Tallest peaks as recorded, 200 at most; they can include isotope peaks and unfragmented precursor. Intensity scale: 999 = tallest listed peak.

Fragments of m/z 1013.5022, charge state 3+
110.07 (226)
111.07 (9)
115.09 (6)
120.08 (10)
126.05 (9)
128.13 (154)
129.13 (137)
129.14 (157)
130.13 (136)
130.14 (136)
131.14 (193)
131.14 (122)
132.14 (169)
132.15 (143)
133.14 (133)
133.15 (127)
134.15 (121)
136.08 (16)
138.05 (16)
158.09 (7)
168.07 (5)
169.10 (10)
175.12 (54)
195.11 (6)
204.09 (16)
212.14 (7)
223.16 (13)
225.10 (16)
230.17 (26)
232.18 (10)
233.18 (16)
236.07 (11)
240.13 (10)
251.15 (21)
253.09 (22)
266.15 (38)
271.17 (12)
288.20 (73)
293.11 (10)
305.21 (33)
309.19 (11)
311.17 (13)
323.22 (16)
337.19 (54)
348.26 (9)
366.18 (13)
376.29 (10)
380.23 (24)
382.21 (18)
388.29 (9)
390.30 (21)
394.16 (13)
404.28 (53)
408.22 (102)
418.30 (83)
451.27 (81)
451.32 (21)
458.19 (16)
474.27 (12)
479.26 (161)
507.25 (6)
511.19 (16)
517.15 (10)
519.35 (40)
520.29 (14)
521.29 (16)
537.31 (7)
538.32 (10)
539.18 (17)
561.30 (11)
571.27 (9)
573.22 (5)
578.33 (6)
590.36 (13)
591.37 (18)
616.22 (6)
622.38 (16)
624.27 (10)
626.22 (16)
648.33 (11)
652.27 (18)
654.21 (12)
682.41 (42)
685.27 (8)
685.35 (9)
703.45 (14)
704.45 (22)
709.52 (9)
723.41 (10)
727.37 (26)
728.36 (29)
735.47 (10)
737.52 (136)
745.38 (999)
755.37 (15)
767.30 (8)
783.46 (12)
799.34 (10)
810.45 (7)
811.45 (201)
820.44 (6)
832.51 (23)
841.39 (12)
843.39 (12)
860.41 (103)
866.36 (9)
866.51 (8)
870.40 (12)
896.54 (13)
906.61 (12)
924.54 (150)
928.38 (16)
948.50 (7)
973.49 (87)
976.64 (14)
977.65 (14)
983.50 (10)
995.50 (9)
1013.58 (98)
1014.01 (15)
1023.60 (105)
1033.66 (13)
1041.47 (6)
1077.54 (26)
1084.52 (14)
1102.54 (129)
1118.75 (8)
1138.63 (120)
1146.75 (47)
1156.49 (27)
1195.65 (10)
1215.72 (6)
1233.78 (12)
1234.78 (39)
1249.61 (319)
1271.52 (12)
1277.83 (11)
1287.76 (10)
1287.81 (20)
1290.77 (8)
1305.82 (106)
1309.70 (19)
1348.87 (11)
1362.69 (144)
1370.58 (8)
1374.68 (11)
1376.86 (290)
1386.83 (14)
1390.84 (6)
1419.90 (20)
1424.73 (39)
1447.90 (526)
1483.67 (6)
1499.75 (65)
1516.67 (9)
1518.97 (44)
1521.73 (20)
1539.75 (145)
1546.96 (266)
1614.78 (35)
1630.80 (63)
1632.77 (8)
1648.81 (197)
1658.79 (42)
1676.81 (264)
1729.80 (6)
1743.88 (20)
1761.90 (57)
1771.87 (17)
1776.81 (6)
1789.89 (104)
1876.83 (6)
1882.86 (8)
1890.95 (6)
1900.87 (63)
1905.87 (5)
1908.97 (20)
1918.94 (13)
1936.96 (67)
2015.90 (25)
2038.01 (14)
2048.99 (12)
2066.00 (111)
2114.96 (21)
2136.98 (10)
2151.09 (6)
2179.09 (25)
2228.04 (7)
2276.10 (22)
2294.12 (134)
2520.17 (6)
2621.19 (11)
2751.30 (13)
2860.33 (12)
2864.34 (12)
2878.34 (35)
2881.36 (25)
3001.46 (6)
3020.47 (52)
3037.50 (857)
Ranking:
1) (tmtpro)-LTYEIVDGNDDHLFEIDPSSGEIR, 99%
PTMs: a TMTpro tag on the N-terminus | Precursor mass error: +0.2 ppm | Share of listed intensity explained: 61% | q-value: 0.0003 | Protein match: Protocadherin 17 (Predicted) (Pcdh17, A6HU20) | Species: Rattus norvegicus | Precursor neutral mass: 3037.485 Da
Peak labels: y1 (175.12), y2 (288.20), y4 (474.27), y5 (561.30), y6 (648.33), y7 (745.38), y8 (860.41), y9 (973.49), y10 (1102.54), y11 (1249.61), y12 (1362.69), y13 (1499.75), y14 (1614.78), y15 (1729.80), y17 (1900.87), y18 (2015.90), y19 (2114.96), y20 (2228.04), y22 (2520.17), y23 (2621.19), b1 (418.30), b2 (519.35), b3 (682.41), b4 (811.45), b5 (924.54), b6 (1023.60), b7 (1138.63), b8 (1195.65), b9 (1309.70), b10 (1424.73), b11 (1539.75), b12 (1676.81), b13 (1789.89), b14 (1936.96), b15 (2066.00), b16 (2179.09), b17 (2294.12), b22 (2751.30), y1-17 (158.09), y2-17 (271.17), y7-18 (727.37), y7-17 (728.36), y8-17 (843.39), y10-18 (1084.52), y17-18 (1882.86), b12-18 (1658.79), b13-18 (1771.87), b14-18 (1918.94), b15-17 (2048.99), b17-18 (2276.10), a1 (390.30), a4 (783.46), a5 (896.54), a12 (1648.81), a13 (1761.90), a14 (1908.97), a15 (2038.01), a16 (2151.09), int. HL-28 (223.16), int. DH-28 (225.10), int. HL (251.15), int. DH (253.09), int. YE (293.11), int. DHL (366.18), int. TYE (394.16), int. PSSGE (458.19), int. TYEI (507.25), int. PSSGEI (571.27), imm. H (110.07), imm. F (120.08), imm. Y (136.08), cleaved tag (305.21), tag reporter (128.13), tag reporter (129.13), tag reporter (129.14), tag reporter (130.13), tag reporter (130.14), tag reporter (131.14), tag reporter (131.14), tag reporter (132.14), tag reporter (132.15), tag reporter (133.14), tag reporter (133.15), tag reporter (134.15), imm. H M+1 (111.07)

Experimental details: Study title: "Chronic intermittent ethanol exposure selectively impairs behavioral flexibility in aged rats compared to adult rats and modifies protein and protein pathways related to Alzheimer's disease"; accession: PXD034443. Species sampled: Rattus norvegicus. Sample conditions: material: hippocampus; time: aged (70 weeks old at start); tmt mix: ethanol gavage and water gavage rats; fraction: 13. The digest was prepared with trypsin. Acquisition instrument: Q Exactive HF.